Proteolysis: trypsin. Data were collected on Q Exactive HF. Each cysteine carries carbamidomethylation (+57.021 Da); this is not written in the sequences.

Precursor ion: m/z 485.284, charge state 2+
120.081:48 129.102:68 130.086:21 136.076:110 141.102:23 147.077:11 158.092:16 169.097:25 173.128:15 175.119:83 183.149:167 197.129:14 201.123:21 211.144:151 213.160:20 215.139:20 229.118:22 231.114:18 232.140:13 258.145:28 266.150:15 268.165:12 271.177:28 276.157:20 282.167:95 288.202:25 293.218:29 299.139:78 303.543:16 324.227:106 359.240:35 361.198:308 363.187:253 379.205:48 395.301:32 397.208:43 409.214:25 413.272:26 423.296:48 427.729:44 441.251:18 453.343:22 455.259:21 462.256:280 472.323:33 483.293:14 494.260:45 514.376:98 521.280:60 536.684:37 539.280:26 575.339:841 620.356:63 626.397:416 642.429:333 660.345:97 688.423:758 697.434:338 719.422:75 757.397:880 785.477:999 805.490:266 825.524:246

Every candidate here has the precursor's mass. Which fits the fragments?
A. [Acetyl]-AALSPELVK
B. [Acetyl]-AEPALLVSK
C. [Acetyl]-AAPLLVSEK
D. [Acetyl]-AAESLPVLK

Answer: C, [Acetyl]-AAPLLVSEK.

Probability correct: 0.99
Annotation: 129.102 y(1)-H2O, 130.086 y(1)-NH3, 258.145 y(2)-H2O, 276.157 y(2), 324.227 internal PLL, 363.187 y(3), 413.272 internal LLVS, 423.296 internal PLLV, 462.256 y(4), 575.339 y(5), 688.423 y(6), 785.477 y(7)
Another precursor seems to contribute: SSLVEIKAPGIIAR, charge 3, m/z 485.30; its peaks: 175.119 y(1), 359.240 y(3), 472.323 y(4), 626.397 y(6), 697.434 y(7), 825.524 y(8)